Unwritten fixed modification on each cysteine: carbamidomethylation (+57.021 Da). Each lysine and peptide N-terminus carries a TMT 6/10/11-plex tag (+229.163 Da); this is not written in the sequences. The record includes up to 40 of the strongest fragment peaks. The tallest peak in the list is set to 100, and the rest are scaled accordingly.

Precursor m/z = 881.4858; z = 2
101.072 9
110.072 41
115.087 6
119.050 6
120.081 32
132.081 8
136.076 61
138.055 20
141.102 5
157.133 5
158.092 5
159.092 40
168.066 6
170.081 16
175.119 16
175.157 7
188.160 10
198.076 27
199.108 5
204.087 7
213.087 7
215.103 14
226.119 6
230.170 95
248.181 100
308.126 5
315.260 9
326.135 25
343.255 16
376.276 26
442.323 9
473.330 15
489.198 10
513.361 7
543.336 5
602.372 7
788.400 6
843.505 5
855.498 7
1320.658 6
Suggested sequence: LVAAASTWLQETSR (prob. 0.90)
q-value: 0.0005
Protein: Apolipoprotein B (APOB, E1BNR0)
Residues: 1227-1240
Taxon: Bos taurus
Assignments: immonium Q = 101.072; y1-NH3+ = 158.092; immonium W = 159.092; y1+ = 175.119; tag ion = 230.170; a1+ = 315.260; b1+ = 343.255; b2+ = 442.323; b3+ = 513.361; y12+ = 1320.658

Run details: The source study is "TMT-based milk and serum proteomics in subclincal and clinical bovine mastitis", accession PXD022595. Sample origin: Bos taurus. BCA protein assay; 35 µg protein reduced (DTT), alkylated (IAA), acetone-precipitated, trypsin-digested; TMT sixplex labelling with pooled internal standard; DDA LC-MS/MS on Q Exactive. The sample: material: serum. Protein cleavage by trypsin. MS used: Q Exactive.